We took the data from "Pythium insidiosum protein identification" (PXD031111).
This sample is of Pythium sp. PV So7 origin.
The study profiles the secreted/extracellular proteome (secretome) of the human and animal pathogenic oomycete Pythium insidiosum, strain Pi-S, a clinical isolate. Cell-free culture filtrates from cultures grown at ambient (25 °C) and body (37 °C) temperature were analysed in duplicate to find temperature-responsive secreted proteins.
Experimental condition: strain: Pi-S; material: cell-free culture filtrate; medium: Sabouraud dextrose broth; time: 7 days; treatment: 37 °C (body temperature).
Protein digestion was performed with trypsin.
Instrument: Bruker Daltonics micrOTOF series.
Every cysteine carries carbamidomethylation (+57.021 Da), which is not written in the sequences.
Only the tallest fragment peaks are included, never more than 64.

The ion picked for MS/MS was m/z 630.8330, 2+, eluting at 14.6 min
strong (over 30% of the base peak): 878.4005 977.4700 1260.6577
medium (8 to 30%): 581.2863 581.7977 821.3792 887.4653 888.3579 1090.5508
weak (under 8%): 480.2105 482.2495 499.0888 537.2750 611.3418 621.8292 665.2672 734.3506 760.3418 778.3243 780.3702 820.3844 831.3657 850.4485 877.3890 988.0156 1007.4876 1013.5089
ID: VAIVGSHDAYTK (99%)
Mods: none
Formula: C56H89N15O18
Theoretical neutral mass: 1259.6510 Da
Error: +0.4 ppm
Intensity explained: 76%
Cleavages seen: 7 of 11
Marked peaks: y10-NH3(2+) at 537.28 | prec-H2O(2+) at 621.83 | y6 at 734.35 | y7 at 821.38 | b9 at 850.45 | y8 at 878.40 | y9 at 977.47 | b10 at 1013.51 | y10 at 1090.55 | prec at 1260.66